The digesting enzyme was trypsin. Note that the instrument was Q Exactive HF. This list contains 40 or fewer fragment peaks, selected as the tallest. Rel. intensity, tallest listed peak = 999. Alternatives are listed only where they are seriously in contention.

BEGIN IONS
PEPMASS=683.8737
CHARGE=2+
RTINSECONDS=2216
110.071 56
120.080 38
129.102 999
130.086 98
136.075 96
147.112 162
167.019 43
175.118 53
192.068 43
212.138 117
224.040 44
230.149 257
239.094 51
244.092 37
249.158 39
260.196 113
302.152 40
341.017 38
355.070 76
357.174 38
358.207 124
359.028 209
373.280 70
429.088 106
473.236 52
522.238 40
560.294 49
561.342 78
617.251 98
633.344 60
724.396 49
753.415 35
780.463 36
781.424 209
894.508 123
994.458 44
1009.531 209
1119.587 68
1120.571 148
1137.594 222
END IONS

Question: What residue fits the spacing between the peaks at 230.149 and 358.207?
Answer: Observed difference: 128.058. Matching residue: glutamine (Q). Residue mass: 128.059.

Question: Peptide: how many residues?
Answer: Residue count: 12.

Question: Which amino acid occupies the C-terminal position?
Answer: Lysine, written K.

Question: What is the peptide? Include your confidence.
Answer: TKQDLGYGMLLK (prob. 99%)

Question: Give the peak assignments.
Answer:
  129.10 y1-H2O+
  130.09 y1-NH3+
  136.08 Y immonium
  147.11 y1+
  212.14 b2-H2O+
  230.15 b2+
  244.09 int(QD)
  260.20 y2+
  302.15 int(GML)
  357.17 int(QDL)
  358.21 b3+
  373.28 y3+
  473.24 b4+
  560.29 y10-H2O++
  561.34 y5+
  633.34 y11++
  781.42 y7+
  894.51 y8+
  994.46 b9+
  1009.53 y9+
  1119.59 y10-H2O+
  1120.57 y10-NH3+
  1137.59 y10+

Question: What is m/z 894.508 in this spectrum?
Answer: The annotation at m/z 894.508 is y8+, which stands for the last 8 residues (LGYGMLLK), charge 1+.

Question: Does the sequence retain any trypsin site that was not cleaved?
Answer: The chain stayed uncut after K2, which makes 1.

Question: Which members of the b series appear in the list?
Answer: b2, b3, b4 and b9.

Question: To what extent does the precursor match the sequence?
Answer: The calculated value is m/z 683.8736, and the resulting error is +0.2 ppm.